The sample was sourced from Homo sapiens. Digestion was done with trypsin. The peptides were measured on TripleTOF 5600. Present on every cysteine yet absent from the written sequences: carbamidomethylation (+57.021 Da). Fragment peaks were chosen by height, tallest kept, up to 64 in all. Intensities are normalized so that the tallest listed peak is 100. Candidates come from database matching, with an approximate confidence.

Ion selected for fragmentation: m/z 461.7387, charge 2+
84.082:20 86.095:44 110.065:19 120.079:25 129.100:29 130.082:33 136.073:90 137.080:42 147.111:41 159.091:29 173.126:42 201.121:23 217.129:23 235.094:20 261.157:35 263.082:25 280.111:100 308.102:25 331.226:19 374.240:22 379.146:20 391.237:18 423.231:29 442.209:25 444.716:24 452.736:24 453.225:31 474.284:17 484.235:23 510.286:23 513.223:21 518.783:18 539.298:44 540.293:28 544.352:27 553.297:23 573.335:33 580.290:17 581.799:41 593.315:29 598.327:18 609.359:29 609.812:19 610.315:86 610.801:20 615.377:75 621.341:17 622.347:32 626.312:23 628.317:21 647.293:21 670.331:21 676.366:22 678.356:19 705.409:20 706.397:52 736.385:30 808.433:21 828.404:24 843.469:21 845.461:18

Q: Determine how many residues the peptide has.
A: Number of residues: 8.

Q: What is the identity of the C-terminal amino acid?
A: K = lysine.

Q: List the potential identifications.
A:
1) CFAGLLNK (prob. 0.90)

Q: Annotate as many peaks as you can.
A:
84.082 → imm(K-NH3)
86.095 → imm(L/I)
120.079 → imm(F)
147.111 → y1+
261.157 → y2+
280.111 → a2+
308.102 → b2+
374.240 → y3+
379.146 → b3+
452.736 → precursor-H2O++
453.225 → precursor-NH3++
544.352 → y5+
615.377 → y6+